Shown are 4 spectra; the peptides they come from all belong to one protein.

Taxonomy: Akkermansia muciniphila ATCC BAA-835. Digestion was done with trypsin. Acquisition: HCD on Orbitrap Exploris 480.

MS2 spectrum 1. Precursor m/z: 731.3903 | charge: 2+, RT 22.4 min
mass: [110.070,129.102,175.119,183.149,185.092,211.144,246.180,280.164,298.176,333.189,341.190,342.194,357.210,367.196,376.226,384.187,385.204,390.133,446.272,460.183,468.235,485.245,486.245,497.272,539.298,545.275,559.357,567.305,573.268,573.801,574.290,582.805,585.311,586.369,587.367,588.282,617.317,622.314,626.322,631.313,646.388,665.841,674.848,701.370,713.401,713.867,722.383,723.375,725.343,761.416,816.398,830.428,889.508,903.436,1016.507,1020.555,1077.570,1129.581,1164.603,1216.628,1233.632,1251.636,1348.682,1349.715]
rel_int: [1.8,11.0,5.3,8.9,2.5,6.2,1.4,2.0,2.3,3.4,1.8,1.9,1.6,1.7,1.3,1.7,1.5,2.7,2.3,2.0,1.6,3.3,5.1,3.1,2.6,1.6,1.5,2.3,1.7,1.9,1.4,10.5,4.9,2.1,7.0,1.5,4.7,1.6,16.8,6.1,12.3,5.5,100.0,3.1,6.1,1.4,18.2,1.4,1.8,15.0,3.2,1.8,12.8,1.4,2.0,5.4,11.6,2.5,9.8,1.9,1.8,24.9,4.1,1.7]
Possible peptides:
1) LPSSGMKDSLLSAR (0.99)
Identified fragments: 175.119 y(1), 333.189 y(3), 446.272 y(4), 559.357 y(5), 646.388 y(6), 761.416 y(7), 889.508 y(8), 1020.555 y(9), 1077.570 y(10), 1164.603 y(11), 582.805 y(11)++, 1251.636 y(12), 626.322 y(12)++, 1348.682 y(13), 674.848 y(13)++, 211.144 b(2), 298.176 b(3), 385.204 b(4), 573.268 b(6), 701.370 b(7), 816.398 b(8), 1016.507 b(10), 1129.581 b(11), 1216.628 b(12), 573.801 y(11)-H2O++, 574.290 y(11)-NH3++, 1233.632 y(12)-H2O, 617.317 y(12)-H2O++, 665.841 y(13)-H2O++, 280.164 b(3)-H2O, 367.196 b(4)-H2O, 183.149 a(2), 545.275 a(6), 722.383 precursor-H2O++, 185.092 int(PS), 460.183 int(PSSGM), 588.282 int(PSSGMK)

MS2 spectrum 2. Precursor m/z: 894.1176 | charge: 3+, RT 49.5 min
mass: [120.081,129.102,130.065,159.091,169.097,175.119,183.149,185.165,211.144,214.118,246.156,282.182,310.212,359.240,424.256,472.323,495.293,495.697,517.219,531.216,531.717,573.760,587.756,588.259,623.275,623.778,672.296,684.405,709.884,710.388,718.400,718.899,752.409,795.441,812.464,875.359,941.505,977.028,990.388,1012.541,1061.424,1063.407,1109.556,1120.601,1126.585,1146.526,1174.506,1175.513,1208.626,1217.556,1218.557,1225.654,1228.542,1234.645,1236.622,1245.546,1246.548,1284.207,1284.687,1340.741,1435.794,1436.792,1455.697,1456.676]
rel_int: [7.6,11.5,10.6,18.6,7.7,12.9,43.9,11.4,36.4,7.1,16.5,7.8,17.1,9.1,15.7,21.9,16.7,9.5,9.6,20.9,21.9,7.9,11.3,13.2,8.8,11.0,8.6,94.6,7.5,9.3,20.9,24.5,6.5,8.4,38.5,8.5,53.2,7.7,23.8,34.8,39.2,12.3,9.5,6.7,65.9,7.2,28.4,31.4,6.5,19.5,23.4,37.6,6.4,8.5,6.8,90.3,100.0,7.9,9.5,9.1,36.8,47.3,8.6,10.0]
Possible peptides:
1) ECRNWWDALAPIVNAEQPDLIAR (0.99)
Identified fragments: 175.119 y(1), 246.156 y(2), 359.240 y(3), 472.323 y(4), 684.405 y(6), 812.464 y(7), 941.505 y(8), 1012.541 y(9), 1126.585 y(10), 1225.654 y(11), 1435.794 y(13), 718.400 y(13)++, 875.359 b(6), 990.388 b(7), 495.697 b(7)++, 1061.424 b(8), 531.216 b(8)++, 1174.506 b(9), 587.756 b(9)++, 1245.546 b(10), 623.275 b(10)++, 795.441 y(7)-NH3, 1109.556 y(10)-NH3, 1208.626 y(11)-NH3, 709.884 y(13)-NH3++, 1217.556 a(10), 169.097 int(AP), 183.149 int(PI-CO), 211.144 int(PI), 214.118 int(VN), 282.182 int(LAP), 310.212 int(PIV), 424.256 int(PIVN), 495.293 int(PIVNA), 159.091 immonium W, 531.717 b(8)++ iso1, 588.259 b(9)++ iso1, 623.778 b(10)++ iso1, 710.388 y(13)-NH3++ iso1, 718.899 y(13)++ iso1, 1175.513 b(9) iso1, 1218.557 a(10) iso1, 1246.548 b(10) iso1, 1436.792 y(13) iso1

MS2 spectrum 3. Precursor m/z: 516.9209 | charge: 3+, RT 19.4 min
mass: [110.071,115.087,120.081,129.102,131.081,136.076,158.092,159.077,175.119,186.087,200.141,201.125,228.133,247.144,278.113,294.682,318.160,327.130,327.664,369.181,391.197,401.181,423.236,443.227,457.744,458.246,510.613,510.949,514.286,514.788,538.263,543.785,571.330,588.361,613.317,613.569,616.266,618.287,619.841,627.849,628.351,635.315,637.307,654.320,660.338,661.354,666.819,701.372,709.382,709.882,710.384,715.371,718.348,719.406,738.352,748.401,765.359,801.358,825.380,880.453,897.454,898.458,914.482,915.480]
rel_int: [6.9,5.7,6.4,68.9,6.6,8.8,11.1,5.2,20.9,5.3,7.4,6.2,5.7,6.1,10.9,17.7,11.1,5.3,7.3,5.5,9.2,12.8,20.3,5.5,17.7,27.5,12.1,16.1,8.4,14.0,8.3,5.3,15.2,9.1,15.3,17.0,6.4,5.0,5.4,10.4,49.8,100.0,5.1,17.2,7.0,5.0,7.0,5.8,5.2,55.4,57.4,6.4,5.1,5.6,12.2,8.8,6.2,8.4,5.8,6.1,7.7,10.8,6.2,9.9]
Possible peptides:
1) NAKEPNM[Oxidation]LPDTFR (0.99)
Identified fragments: 175.119 y(1), 423.236 y(3), 538.263 y(4), 635.315 y(5), 318.160 y(5)++, 748.401 y(6), 618.287 y(10)++, 186.087 b(2), 443.227 b(4), 654.320 b(6), 327.664 b(6)++, 801.358 b(7), 401.181 b(7)++, 158.092 a(2), 120.081 immonium F

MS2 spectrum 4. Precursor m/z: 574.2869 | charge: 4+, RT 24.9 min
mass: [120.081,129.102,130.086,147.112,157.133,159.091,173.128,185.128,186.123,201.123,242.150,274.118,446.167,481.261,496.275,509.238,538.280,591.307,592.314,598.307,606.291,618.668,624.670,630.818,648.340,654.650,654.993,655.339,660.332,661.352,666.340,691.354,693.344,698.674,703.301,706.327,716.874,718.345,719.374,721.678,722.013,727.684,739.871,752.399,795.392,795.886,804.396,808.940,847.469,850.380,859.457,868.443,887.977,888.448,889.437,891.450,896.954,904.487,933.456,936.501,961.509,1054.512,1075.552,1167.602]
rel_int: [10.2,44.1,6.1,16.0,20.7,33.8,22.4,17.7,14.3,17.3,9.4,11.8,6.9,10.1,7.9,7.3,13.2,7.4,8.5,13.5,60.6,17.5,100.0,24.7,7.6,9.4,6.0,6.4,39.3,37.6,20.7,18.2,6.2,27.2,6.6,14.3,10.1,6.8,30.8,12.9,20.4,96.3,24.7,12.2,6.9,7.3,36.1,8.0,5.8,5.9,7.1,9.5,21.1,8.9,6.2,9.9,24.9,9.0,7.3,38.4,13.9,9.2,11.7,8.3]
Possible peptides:
1) ISDWGKEFAGQNGGKLPSSGMK (0.99)
Identified fragments: 147.112 y(1), 509.238 y(5), 606.291 y(6), 719.374 y(7), 847.469 y(8), 904.487 y(9), 961.509 y(10), 481.261 y(10)++, 1075.552 y(11), 538.280 y(11)++, 630.818 y(13)++, 666.340 y(14)++, 739.871 y(15)++, 804.396 y(16)++, 868.443 y(17)++, 896.954 y(18)++, 598.307 y(18)+++, 660.332 y(19)+++, 698.674 y(20)+++, 727.684 y(21)+++, 201.123 b(2), 129.102 y(1)-H2O, 130.086 y(1)-NH3, 795.392 y(16)-H2O++, 795.886 y(16)-NH3++, 888.448 y(18)-NH3++, 173.128 a(2), 186.123 int(GK), 446.167 int(SDWG), 120.081 immonium F, 159.091 immonium W
Likely also present: ALIQPGTLAHKLYGKDSVTER, 4+, precursor 575.07. Ions: 185.128 b(2), 591.307 y(5), 891.450 y(8), 1054.512 y(9), 1167.602 y(10)

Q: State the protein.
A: Prepilin-type N-terminal cleavage/methylation domain-containing protein (Amuc_0563, B2UPC3).

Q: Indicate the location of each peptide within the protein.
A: ISDWGKEFAGQNGGKLPSSGMK (55-76), LPSSGMKDSLLSAR (70-83), ECRNWWDALAPIVNAEQPDLIAR (84-106), NAKEPNMLPDTFR (107-119).

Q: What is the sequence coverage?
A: Residues covered: 65; residues in the protein: 227; coverage: 29%.